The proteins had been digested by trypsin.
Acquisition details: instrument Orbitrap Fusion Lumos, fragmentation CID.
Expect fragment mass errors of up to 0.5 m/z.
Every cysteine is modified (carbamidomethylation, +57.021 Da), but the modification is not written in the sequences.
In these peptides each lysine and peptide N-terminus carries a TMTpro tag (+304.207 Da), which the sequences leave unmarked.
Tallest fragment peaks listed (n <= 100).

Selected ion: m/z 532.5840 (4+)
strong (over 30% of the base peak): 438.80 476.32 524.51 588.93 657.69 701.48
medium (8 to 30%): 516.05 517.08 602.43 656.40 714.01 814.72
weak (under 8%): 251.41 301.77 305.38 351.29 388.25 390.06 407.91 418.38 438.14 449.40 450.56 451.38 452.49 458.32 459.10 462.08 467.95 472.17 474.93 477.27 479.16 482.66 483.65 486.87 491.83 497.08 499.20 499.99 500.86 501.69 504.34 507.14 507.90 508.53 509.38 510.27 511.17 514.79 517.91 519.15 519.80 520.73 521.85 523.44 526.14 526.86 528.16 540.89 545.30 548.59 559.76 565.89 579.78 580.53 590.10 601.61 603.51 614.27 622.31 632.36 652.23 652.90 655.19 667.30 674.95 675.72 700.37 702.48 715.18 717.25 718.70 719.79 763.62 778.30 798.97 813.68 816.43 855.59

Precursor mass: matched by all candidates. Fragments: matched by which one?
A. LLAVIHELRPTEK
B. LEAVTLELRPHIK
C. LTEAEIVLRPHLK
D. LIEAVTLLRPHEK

Best fit: A

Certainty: high, 99%
Fragment assignments: 451.38 -> y1, 524.51 -> y6²⁺, 588.93 -> y7²⁺, 657.69 -> y8²⁺, 438.80 -> y8³⁺, 714.01 -> y9²⁺, 763.62 -> y10²⁺, 418.38 -> b1, 602.43 -> b3, 701.48 -> b4, 814.72 -> b5, 540.89 -> b7²⁺, 476.32 -> b6²⁺ or y9³⁺, 452.49 -> y1 isotope, 603.51 -> b3 isotope, 702.48 -> b4 isotope